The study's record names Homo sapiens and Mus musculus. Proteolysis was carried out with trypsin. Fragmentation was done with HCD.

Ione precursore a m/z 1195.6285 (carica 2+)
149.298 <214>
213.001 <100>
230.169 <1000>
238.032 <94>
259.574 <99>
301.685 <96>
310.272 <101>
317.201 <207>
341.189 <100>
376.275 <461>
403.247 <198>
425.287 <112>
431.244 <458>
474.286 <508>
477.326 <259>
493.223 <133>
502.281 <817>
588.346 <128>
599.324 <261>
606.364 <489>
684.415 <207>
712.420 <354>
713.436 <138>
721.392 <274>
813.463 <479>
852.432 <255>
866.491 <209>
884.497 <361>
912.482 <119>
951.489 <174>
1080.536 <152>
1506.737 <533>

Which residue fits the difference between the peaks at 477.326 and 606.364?
Here the gap is 129.038, a match for glutamate (E) with its residue mass of 129.043.

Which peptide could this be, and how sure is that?
[TMT6plex]-SNAPITAPTEVEVMDETK[TMT6plex]
Estimated confidence: 99%
Other contenders: none in contention

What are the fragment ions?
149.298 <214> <none>
213.001 <100> <none>
230.169 <1000> <intact tag>
238.032 <94> <none>
259.574 <99> <none>
301.685 <96> <none>
310.272 <101> <none>
317.201 <207> <b1>
341.189 <100> <none>
376.275 <461> <y1>
403.247 <198> <a2>
425.287 <112> <none>
431.244 <458> <b2>
474.286 <508> <a3>
477.326 <259> <y2>
493.223 <133> <none>
502.281 <817> <b3>
588.346 <128> <y3-H2O>
599.324 <261> <b4>
606.364 <489> <y3>
684.415 <207> <none>
712.420 <354> <b5>
713.436 <138> <none>
721.392 <274> <y4>
813.463 <479> <b6>
852.432 <255> <y5>
866.491 <209> <b7-H2O>
884.497 <361> <b7>
912.482 <119> <none>
951.489 <174> <y6>
1080.536 <152> <y7>
1506.737 <533> <y11>

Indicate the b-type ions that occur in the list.
b1, b2, b3, b4, b5, b6 and b7.